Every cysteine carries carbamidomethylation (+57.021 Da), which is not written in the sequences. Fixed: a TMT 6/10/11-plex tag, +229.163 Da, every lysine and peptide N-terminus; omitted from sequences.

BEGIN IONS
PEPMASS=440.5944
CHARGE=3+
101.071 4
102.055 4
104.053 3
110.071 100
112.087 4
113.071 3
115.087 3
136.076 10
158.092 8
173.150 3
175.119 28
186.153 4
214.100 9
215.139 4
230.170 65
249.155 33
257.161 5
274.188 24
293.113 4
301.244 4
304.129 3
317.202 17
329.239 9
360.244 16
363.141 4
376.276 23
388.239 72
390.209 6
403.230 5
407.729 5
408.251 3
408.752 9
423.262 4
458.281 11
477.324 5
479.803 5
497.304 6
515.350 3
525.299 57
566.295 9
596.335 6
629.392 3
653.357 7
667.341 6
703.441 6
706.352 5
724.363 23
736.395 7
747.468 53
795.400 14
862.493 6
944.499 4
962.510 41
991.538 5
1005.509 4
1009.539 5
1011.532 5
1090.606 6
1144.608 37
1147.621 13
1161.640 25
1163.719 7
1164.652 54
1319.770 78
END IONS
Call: VEDTNRK, 0.90
Modified residues: only the fixed ones | Formula: C50[13C]8H100N14[15N]2O18 | Mass error: +0.2 ppm | Share of listed intensity explained: 27% | Bond coverage: 4 of 6 | Measured neutral mass: 1318.761 Da | Order taken from the database: T4-R6
Peak identities:
102.06  E immonium
112.09  R-NH3 immonium
230.17  cleaved tag
301.24  a(1)
329.24  b(1)
376.28  y(1)
458.28  b(2)
515.35  y(2)-NH3
629.39  y(3)-NH3
747.47  y(4)
862.49  y(5)
944.50  b(6)
991.54  y(6)
1319.77  precursor

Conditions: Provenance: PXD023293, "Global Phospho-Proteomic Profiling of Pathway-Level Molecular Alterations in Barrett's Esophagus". Biological source: Homo sapiens. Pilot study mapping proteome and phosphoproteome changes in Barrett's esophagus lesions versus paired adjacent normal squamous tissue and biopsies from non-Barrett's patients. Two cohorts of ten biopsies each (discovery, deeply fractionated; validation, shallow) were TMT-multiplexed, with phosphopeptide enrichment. Recorded for this sample: material: esophageal biopsy; multiplexed: Barrett's esophagus, paired adjacent normal and non-Barrett's control biopsies. The enzyme used for digestion was trypsin. Data acquired on Q Exactive HF-X. Charge deconvolution was applied to those fragments whose charge was readable.